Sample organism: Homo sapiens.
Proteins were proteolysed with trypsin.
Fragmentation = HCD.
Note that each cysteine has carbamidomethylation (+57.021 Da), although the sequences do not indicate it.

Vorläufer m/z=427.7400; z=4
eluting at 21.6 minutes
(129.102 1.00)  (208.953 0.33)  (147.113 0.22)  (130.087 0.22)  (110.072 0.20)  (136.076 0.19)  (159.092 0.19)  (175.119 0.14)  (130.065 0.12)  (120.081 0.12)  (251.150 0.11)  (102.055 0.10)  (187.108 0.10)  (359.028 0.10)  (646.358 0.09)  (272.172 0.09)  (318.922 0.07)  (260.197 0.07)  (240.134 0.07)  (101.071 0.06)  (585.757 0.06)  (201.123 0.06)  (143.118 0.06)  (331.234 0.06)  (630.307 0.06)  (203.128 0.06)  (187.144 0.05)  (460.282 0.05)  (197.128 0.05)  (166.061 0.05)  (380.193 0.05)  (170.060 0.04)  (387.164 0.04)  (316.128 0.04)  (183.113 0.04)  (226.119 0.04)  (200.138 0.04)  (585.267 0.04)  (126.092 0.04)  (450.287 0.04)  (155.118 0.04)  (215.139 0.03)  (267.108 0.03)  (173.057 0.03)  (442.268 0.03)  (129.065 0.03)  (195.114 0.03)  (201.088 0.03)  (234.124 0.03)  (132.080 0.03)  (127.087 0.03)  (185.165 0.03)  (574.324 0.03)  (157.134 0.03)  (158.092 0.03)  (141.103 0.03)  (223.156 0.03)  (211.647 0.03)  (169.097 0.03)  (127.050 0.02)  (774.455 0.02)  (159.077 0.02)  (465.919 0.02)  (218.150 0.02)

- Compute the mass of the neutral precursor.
  A neutral mass of 1706.931 Da follows from (m/z − 1.00728) × 4.

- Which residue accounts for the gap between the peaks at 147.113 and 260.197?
  Observed difference: 113.084. Matching residue: leucine or isoleucine (L/I). Residue mass: 113.084.

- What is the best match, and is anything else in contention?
  AKLHELNQKWEALK
Chance of being right: 0.90

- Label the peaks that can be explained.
  101.071 is imm. Q; 102.055 is imm. E; 110.072 is imm. H; 129.102 is y1-18; 130.087 is y1-17; 147.113 is y1; 159.092 is imm. W; 183.113 is b2-17; 200.138 is b2; 260.197 is y2; 331.234 is y3; 380.193 is internal LHE; 387.164 is internal WEA; 442.268 is y4-18; 450.287 is b4; 460.282 is y4; 465.919 is y11(3+); 646.358 is y5; 774.455 is y6

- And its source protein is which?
  Spectrin alpha chain, non-erythrocytic 1 (SPTAN1, Q13813), residues 863 to 876.

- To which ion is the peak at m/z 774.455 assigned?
  The m/z 774.455 peak is y6, meaning the last 6 residues (KWEALK), charge 1+.

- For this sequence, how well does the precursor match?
  theoretical_mz=427.7440; error=-9.3 ppm.

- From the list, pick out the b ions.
  b2 and b4.